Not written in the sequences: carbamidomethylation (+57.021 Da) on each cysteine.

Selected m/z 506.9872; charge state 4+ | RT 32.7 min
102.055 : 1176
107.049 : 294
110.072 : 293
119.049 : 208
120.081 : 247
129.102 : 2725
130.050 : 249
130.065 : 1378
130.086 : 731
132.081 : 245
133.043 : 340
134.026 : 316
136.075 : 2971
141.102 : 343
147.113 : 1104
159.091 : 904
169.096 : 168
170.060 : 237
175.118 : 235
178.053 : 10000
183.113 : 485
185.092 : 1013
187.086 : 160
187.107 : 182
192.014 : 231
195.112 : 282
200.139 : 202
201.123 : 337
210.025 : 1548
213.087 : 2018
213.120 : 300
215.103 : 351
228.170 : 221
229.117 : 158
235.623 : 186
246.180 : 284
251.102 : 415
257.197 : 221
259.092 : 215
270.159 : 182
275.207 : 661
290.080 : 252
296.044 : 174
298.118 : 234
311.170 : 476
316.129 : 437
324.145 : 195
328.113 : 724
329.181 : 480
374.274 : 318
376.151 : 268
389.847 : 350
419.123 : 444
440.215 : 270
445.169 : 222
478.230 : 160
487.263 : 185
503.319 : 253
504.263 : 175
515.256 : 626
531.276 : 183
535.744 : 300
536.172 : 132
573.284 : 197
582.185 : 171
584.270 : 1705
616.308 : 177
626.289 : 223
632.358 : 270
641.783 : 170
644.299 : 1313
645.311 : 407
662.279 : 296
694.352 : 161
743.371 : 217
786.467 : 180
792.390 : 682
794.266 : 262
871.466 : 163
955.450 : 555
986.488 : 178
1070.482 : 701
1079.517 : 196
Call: unknown
Measured neutral mass: 2023.920 Da

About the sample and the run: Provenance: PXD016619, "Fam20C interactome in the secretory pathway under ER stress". The sample derives from Homo sapiens. The sample: strain: HepG2; material: cells; genotype: FLAG-tagged Fam20C overexpression; extract: anti-FLAG immunoprecipitation, in-gel digest. Digestion enzyme: trypsin. Instrument: Q Exactive; fragmentation: HCD.